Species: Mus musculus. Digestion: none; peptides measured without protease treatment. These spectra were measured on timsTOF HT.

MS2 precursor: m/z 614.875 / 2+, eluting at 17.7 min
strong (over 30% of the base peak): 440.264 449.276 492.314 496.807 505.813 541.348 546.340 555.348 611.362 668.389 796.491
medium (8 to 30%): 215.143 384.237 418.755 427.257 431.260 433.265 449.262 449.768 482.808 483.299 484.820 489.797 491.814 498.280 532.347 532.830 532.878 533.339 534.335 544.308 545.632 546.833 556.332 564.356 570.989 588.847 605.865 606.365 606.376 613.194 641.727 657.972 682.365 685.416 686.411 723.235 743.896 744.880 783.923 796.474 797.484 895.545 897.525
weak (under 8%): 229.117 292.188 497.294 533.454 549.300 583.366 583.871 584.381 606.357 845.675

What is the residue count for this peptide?
11 residues long.

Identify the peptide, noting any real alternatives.
* NIRNIGKTLVT | confident, 99%

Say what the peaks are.
384.24 = b3+, 433.27 = y4+, 440.26 = b8-H2O++, 449.26 = b8++, 449.77 = b8++ M+1, 496.81 = b9-H2O++, 497.29 = b9-NH3++, 498.28 = b4+, 505.81 = b9++, 546.34 = b10-H2O++, 546.83 = b10-NH3++, 555.35 = b10++, 583.37 = a5+, 605.87 = precursor-H2O++, 606.36 = precursor-NH3++, 611.36 = b5+, 668.39 = b6+, 796.47 = b7+, 897.53 = b8+

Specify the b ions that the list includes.
b3, b4, b5, b6, b7, b8, b9 and b10.

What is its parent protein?
Small ribosomal subunit protein eS1 (Rps3a, P97351), residues 40 to 50.

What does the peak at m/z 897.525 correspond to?
The identity of the m/z 897.525 peak is b8+: the first 8 residues (NIRNIGKT), charge 1+.

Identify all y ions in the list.
y4.